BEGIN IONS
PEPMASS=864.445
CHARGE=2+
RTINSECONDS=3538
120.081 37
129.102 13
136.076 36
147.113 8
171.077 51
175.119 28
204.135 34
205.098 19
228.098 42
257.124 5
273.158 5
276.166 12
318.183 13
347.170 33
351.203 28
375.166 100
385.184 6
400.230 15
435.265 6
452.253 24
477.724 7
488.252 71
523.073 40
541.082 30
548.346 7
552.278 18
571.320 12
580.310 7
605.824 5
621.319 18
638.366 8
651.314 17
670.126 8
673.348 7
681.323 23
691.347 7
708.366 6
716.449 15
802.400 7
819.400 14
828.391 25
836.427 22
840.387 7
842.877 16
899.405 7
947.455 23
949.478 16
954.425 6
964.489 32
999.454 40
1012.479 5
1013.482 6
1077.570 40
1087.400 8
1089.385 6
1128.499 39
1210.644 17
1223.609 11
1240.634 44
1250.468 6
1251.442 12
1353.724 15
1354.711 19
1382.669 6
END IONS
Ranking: {"(+42.01)-QGFLYLQQQQTFGK": "firm, 99%"}
PTMs: acetylation on the N-terminus; Calculated monoisotopic mass: 1726.8679 Da; Bond coverage: 13 of 13; Source protein: Docking protein 2 (DOK2, O60496); Residues: 8-21; Taxon: Homo sapiens; Precursor neutral mass: 1726.875 Da; Residues whose order the peaks leave open: none
What each peak is: immonium F = 120.081, y1-H2O = 129.102, immonium Y = 136.076, y1 = 147.113, b1 = 171.077, y2 = 204.135, internal-GF = 205.098, b2 = 228.098, internal-QQ = 257.124, internal-GFL = 318.183, a3 = 347.170, y3 = 351.203, b3 = 375.166, internal-QQQ = 385.184, y4 = 452.253, b4 = 488.252, y5 = 580.310, b5 = 651.314, y6-NH3 = 691.347, y6 = 708.366, y7-NH3 = 819.400, y7 = 836.427, y8-NH3 = 947.455, y8 = 964.489, y9 = 1077.570, y10-NH3 = 1223.609, y10 = 1240.634, y11 = 1353.724

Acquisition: The sample under study is from Homo sapiens. The sample was digested using trypsin. Fragmentation was done with HCD.